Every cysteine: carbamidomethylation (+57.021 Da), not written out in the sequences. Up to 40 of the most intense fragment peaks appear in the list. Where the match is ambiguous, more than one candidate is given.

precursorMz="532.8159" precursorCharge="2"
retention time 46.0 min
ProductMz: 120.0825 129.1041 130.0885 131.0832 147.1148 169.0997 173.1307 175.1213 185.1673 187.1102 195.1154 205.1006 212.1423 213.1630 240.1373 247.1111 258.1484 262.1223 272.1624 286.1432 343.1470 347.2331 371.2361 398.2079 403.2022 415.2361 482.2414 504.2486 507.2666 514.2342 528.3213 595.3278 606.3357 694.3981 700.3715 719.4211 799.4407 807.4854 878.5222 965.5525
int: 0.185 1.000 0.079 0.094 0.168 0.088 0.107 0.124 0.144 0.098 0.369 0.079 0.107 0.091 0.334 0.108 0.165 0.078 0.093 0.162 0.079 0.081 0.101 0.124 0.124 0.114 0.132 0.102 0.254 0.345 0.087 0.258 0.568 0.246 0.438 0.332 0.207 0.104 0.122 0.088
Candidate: VSALVLSGYR
How sure: confident, 99%
Not ruled out: n/a
Calculated mass: 1063.6026 Da | Mass error: +13.8 ppm | Intensity explained: 26% | Bonds covered: 7 of 9 | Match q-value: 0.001 | Neutral mass: 1063.617 Da | Residues the ladder does not order: S7-Y9
Matched peaks:
175.1213,y1
482.2414,y4
595.3278,y5
694.3981,y6
807.4854,y7
878.5222,y8
965.5525,y9
187.1102,b2
258.1484,b3
371.2361,b4
169.0997,b2-H2O
240.1373,b3-H2O
272.1624,int(SAL)

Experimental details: Digestion enzyme: trypsin. Recorded with HCD fragmentation (instrument: Q Exactive HF-X).